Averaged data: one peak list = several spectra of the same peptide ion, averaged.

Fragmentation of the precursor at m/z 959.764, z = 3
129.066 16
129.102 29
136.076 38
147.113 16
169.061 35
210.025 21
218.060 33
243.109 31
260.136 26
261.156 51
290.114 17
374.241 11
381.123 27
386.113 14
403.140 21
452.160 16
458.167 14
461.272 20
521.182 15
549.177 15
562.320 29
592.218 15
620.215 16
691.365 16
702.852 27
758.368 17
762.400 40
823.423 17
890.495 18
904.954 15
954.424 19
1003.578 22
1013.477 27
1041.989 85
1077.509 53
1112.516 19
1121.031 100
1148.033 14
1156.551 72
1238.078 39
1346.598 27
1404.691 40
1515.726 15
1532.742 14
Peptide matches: {"GQGC[Carbamidomethyl]YASAGGC[Carbamidomethyl]YLQGNDDLKAETSINK": "99%"}
Modifications: carbamidomethylation on C4 and carbamidomethylation on C11; Elemental formula: C118H185N35O45S2; Monoisotopic mass: 2876.2705 Da; Protein match: Ferrienterobactin receptor (fepA, P05825); Organism: Escherichia coli; Stretches of unproven order: G1-Q2, G10-C11, G15-D18
Matched peaks: 147.113 = y1, 261.156 = y2, 374.241 = y3, 461.272 = y4, 562.320 = y5, 691.365 = y6, 762.400 = y7, 890.495 = y8, 1003.578 = y9, 1404.691 = y13, 702.852 = y13^2+, 1532.742 = y14, 823.423 = y15^2+, 904.954 = y16^2+, 1013.477 = y18^2+, 1041.989 = y19^2+, 1077.509 = y20^2+, 1121.031 = y21^2+, 1156.551 = y22^2+, 1238.078 = y23^2+, 1346.598 = y25^2+, 243.109 = b3, 403.140 = b4, 129.102 = y1-H2O, 1515.726 = y14-NH3, 758.368 = y14-NH3^2+, 1112.516 = y21-NH3^2+, 1148.033 = y22-NH3^2+, 169.061 = b2-NH3, 386.113 = b4-NH3, 549.177 = b5-NH3, 620.215 = b6-NH3, 129.066 = int AG, 218.060 = int GC[Carbamidomethyl], 381.123 = int GC[Carbamidomethyl]Y, 452.160 = int GC[Carbamidomethyl]YA, 136.076 = Y immonium

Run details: The origin of the sample is Escherichia coli. Fragmentation technique: HCD.